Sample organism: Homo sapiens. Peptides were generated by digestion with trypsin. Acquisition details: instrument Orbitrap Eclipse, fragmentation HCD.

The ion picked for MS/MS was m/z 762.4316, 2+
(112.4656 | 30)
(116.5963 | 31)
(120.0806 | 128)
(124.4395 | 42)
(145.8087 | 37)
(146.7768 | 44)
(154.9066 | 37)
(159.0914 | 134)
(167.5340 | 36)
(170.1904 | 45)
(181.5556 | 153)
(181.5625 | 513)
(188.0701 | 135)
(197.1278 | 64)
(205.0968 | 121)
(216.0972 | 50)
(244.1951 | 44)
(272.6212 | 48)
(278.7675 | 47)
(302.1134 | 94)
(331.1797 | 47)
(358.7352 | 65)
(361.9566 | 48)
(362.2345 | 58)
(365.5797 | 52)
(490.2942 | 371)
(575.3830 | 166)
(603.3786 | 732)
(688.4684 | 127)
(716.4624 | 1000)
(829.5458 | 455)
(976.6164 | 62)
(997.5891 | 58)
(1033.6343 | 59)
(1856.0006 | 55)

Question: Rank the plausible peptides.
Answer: (tmtpro)-GQLLIFGATNW
Conf.: 99%

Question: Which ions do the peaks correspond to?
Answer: 120.0806 [Imm-F]; 159.0914 [Imm-W]; 205.0968 [y1]; 216.0972 [int. TN]; 302.1134 [y2-17]; 362.2345 [b1]; 490.2942 [b2]; 575.3830 [a3]; 603.3786 [b3]; 688.4684 [a4]; 716.4624 [b4]; 829.5458 [b5]; 976.6164 [b6]; 1033.6343 [b7]

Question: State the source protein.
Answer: Protein RCC2 (RCC2, Q9P258), residues 104 to 114.

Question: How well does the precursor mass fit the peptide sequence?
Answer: The calculated value is m/z 762.4307, and the resulting error is +1.2 ppm.